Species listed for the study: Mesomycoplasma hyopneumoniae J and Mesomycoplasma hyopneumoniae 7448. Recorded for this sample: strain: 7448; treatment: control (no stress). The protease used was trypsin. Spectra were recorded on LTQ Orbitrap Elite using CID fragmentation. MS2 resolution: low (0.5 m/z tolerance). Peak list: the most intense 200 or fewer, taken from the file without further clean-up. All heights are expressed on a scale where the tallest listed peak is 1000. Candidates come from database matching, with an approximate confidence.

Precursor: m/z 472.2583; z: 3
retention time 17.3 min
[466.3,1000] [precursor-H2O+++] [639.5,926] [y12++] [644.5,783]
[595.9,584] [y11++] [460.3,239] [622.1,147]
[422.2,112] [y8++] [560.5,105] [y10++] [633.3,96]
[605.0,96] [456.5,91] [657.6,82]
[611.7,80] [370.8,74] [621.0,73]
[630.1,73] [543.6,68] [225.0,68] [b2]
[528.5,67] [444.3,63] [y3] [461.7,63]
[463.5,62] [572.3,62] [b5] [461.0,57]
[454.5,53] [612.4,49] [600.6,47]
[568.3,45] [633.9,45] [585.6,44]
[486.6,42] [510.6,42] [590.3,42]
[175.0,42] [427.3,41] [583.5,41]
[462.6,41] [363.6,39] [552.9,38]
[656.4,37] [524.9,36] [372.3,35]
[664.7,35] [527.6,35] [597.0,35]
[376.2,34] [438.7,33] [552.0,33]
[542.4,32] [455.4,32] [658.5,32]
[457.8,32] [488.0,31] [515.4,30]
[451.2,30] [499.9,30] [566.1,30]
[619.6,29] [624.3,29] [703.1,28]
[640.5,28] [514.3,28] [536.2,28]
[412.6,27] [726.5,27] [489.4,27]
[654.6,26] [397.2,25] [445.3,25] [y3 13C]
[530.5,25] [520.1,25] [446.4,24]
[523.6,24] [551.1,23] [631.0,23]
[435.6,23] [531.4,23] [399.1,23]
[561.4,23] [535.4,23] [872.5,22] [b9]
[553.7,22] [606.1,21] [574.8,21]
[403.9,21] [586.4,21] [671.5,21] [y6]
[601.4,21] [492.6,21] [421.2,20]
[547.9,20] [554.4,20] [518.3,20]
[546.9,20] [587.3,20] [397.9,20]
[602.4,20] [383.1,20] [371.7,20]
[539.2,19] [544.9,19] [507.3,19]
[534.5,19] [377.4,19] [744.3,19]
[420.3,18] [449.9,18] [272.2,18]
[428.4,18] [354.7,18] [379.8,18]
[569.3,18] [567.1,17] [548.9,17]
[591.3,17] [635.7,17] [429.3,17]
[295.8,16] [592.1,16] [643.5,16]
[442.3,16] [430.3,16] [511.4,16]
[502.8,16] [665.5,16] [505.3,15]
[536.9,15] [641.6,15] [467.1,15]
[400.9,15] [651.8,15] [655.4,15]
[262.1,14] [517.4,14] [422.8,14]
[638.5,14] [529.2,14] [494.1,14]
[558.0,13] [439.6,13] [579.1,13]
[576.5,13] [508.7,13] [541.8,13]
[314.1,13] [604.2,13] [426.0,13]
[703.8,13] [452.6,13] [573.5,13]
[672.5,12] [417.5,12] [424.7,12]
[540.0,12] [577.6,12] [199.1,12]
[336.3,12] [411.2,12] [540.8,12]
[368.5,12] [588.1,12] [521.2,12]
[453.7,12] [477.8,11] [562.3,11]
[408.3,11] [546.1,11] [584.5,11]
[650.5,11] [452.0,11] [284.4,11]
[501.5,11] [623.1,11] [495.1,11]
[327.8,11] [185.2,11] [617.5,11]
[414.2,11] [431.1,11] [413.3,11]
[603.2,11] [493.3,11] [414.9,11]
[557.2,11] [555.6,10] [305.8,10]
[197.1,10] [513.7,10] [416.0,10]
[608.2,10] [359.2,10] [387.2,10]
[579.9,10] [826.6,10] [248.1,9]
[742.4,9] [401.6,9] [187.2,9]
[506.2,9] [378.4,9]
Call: HSAFETAAGVLRR
Reliability: 99%
PTMs: none | Calculated mass: 1413.7477 Da | Matched intensity: 35% | Measured neutral mass: 1413.753 Da | Order taken from the database: F4-E5, T6-A7, A8-G9, L11-R13